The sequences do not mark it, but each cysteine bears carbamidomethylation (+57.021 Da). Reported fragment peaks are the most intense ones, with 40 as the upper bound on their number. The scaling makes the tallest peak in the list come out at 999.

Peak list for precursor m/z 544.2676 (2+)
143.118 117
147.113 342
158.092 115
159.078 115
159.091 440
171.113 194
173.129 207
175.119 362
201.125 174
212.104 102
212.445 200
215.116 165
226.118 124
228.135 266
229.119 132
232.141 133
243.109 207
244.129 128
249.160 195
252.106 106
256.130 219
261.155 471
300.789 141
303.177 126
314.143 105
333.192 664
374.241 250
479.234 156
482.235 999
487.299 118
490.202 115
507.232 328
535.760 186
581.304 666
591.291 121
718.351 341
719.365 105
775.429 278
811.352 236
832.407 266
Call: (+27.99)-NLNHVSYGR (0.85)
Modifications: formylation on the N-terminus | Molecular formula: C46H70N16O15 | Precursor error: -0.0 ppm | Matched intensity: 41% | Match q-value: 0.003 | Protein: Glutamate dehydrogenase 1, mitochondrial (Glud1, P10860) | Order taken from the database: N1-L2, N3-H4, S6-Y7
Matched peaks:
158.09  y(1)-NH3
175.12  y(1)
215.12  y(2)-NH3
228.14  a(2)
232.14  y(2)
256.13  b(2)
479.23  a(4)
482.24  y(4)
490.20  b(4)-NH3
507.23  b(4)
535.76  parent-NH3++
581.30  y(5)
832.41  y(7)

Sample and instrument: The specimen is from Rattus norvegicus. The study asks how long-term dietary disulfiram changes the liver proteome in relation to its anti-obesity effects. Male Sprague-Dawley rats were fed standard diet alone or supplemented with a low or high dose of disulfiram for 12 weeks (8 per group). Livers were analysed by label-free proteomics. Recorded for this sample: strain: Sprague-Dawley; material: liver; treatment: disulfiram; dose: 100 mg/kg body weight; medium: standard diet; time: 12 weeks. The digesting enzyme was trypsin. Data were collected with HCD fragmentation on Q Exactive.